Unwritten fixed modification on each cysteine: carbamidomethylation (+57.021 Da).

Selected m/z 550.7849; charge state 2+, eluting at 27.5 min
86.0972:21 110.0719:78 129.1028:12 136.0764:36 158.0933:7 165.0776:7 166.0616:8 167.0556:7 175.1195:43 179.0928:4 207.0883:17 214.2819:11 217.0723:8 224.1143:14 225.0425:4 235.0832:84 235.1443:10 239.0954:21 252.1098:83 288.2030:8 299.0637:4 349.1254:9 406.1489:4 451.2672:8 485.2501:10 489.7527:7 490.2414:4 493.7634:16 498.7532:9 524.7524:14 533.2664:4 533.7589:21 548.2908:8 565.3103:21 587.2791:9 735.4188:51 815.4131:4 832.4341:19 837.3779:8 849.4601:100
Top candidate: NHNGINYLR
Assignment confidence: 0.99
Next best: -
Modified residues: none
Molecular formula: C47H73N17O14
Calculated mass: 1099.5523 Da
Error: +2.7 ppm
Cleavages seen: 7 of 8
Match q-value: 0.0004
Protein match: Maltase (DPMN_083432, A0A9D3Y8W0)
Protein's organism: Dreissena polymorpha
Residues whose order the peaks leave open: G4-I5
Labelled peaks: 86.0972 imm L/I | 110.0719 imm H | 136.0764 imm Y | 158.0933 y1-NH3 | 175.1195 y1 | 224.1143 a2 | 235.0832 b2-NH3 | 252.1098 b2 | 288.2030 y2 | 349.1254 b3-NH3 | 406.1489 b4-NH3 | 451.2672 y3 | 485.2501 y8-NH3^2 | 493.7634 y8^2 | 565.3103 y4 | 735.4188 y6 | 832.4341 y7-NH3 | 849.4601 y7

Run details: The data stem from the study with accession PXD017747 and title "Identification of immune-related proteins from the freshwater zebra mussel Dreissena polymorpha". Organism of origin: Dreissena polymorpha. Enzyme: trypsin. The spectra were recorded on Q Exactive HF.